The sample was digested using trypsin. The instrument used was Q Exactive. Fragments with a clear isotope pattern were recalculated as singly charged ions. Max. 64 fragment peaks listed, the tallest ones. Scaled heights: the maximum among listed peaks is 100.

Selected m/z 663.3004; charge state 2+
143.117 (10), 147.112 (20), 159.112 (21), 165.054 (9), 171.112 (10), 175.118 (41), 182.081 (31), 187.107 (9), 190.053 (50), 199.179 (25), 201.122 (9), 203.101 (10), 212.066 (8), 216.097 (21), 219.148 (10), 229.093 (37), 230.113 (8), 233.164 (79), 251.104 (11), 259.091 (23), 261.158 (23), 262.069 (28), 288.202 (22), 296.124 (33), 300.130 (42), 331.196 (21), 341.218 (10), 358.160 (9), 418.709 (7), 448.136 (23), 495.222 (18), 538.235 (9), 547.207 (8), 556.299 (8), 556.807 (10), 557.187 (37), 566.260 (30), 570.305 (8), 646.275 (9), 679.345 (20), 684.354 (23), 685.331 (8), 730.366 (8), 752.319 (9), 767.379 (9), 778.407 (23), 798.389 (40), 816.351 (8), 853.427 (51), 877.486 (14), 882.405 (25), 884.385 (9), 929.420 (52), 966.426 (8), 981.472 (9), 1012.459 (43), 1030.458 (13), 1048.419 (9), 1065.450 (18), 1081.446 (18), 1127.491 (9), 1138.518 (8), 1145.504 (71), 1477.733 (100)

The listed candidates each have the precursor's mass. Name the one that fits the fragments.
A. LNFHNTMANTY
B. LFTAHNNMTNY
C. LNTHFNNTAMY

Select B (LFTAHNNMTNY). Totals of matched b and y ions: 2 for A, 9 for B and 1 for C.

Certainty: very high
Assignments: 233.164 -> a2, 929.420 -> b8, 1012.459 -> b9-H2O, 798.389 -> b7, 296.124 -> y2, 182.081 -> y1, 261.158 -> b2, 684.354 -> b6, 1065.450 -> y9, 1030.458 -> b9, 1127.491 -> b10-NH3, 1048.419 -> y9-NH3, 570.305 -> b5